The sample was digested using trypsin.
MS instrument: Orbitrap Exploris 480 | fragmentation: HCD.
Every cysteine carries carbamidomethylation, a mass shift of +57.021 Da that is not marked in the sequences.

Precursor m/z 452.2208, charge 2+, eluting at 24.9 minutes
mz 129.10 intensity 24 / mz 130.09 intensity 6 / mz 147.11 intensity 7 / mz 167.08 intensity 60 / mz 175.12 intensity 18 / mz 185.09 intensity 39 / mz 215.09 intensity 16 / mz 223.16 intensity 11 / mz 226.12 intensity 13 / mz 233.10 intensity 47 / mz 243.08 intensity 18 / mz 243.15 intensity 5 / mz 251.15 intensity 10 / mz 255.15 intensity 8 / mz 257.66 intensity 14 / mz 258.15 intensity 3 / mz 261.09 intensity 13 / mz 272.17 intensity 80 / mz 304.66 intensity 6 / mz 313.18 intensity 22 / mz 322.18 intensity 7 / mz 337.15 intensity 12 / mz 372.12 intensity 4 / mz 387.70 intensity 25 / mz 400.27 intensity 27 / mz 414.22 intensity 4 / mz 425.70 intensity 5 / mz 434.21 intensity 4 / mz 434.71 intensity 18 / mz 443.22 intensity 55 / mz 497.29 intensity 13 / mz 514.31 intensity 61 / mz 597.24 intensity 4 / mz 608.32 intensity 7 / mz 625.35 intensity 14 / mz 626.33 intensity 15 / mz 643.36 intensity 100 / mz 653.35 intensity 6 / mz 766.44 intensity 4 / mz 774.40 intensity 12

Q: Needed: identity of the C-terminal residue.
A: Arginine, i.e. R.

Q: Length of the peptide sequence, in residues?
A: It contains 7 residues.

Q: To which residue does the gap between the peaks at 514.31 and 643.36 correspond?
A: The step is 129.05; glutamate (E) has residue mass 129.04 and matches it.

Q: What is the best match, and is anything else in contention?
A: EMENKPR (99%)

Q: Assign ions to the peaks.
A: y1 at 175.12 | a2 at 233.10 | b2-H2O at 243.08 | internal-NK at 243.15 | y2-NH3 at 255.15 | y4++ at 257.66 | b2 at 261.09 | y2 at 272.17 | y5-H2O++ at 313.18 | y5++ at 322.18 | b3-H2O at 372.12 | y6++ at 387.70 | y3 at 400.27 | prec-H2O++ at 443.22 | y4-NH3 at 497.29 | y4 at 514.31 | y5-H2O at 625.35 | y5-NH3 at 626.33 | y5 at 643.36 | y6 at 774.40

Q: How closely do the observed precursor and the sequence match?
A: The calculated m/z equals 452.2213; accordingly, the error equals -1.1 ppm.

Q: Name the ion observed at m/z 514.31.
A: At m/z 514.31: y4, corresponding to the last 4 residues (NKPR), charge 1+.

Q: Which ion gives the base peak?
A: The m/z 643.36 peak is y5, meaning the last 5 residues (ENKPR), charge 1+.

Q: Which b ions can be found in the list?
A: b2.